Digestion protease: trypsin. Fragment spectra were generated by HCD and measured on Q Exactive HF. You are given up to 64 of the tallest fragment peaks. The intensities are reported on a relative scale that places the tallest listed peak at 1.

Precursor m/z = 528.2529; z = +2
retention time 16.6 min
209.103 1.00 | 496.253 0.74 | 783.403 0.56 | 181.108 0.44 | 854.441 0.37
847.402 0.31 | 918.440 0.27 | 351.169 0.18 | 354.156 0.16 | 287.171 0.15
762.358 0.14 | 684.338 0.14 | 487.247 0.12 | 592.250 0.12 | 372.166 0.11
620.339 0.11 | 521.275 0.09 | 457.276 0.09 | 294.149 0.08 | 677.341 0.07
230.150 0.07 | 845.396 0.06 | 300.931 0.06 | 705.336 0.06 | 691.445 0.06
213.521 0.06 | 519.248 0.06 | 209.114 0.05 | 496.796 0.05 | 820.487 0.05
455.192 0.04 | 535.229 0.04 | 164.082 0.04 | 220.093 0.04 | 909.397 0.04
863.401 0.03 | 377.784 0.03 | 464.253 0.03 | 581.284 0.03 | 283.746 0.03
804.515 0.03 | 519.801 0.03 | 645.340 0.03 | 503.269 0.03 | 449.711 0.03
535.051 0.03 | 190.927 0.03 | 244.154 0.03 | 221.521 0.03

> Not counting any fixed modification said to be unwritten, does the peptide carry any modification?
Yes. The peptide carries the following: oxidation on M8.

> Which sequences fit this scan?
1. HAYYGIGM(ox)K 99%

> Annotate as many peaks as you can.
y2 294.149
y3 351.169
y4 464.253
y5 521.275
y6 684.338
y7 847.402
y8 918.440
b2 209.103
b3 372.166
b4 535.229
b5 592.250
b6 705.336
b7 762.358
b8 909.397
y2-CH4SO 230.150
y3-CH4SO 287.171
y5-CH4SO 457.276
y6-CH4SO 620.339
y7-CH4SO 783.403
y8-CH4SO 854.441
b3-H2O 354.156
b8-CH4SO 845.396
a2 181.108
a6 677.341
parent-CH4SO 2+ 496.253
parent-H2O 2+ 519.248
int(AYYG) 455.192

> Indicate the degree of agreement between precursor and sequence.
The m/z calculates to 528.2526, so the error is +0.6 ppm.

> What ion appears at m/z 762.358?
What appears at m/z 762.358 is b7, namely the first 7 residues (HAYYGIG), charge 1+.